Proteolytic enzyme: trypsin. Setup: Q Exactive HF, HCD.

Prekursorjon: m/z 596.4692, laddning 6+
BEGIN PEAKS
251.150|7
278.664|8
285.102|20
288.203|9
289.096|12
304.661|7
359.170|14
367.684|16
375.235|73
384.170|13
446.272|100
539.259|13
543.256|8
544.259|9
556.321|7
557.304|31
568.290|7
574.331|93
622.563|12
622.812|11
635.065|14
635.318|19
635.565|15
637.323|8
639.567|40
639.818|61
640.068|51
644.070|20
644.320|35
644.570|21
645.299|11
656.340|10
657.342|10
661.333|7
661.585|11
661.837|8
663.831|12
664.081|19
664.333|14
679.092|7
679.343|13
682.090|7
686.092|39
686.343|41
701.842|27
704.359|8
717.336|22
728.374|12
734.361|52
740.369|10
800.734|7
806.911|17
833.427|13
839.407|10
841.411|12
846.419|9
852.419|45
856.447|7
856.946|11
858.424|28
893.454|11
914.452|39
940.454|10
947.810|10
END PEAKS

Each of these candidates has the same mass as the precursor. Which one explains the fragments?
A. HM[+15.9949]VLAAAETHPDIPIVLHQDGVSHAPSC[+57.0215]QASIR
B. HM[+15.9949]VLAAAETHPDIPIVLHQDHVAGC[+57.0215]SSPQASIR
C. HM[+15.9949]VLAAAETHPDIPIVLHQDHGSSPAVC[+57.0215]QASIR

Pick C, HM[+15.9949]VLAAAETHPDIPIVLHQDHGSSPAVC[+57.0215]QASIR. For the b and y ions, the match counts are 17 for A, 15 for B and 20 for C.

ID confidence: confident, 99%
Assignments:
y2 +IR: 288.20
y3 +S: 375.24
y4 +A: 446.27
y5 +Q: 574.33
y6 +C[+57.0215]: 734.36
y6++: 367.68
y7 +V: 833.43
y22+++: 800.73
b2 +HM[+15.9949]: 285.10
b3 +V: 384.17
b5 +LA: 568.29
b8 +AAE: 839.41
b9 +T: 940.45
b10++ +H: 539.26
b12++ +PD: 645.30
b13++ +I: 701.84
b15++ +PI: 806.91
b16++ +V: 856.45
b24+++: 858.42
b26+++ +PA: 914.45
y5-H2O: 556.32
y5-NH3: 557.30
y5-H2O++: 278.66
y6-NH3: 717.34
y6-NH3++: 359.17
int(LH): 251.15
int(C[+57.0215]Q): 289.10
b16++ isotope: 856.95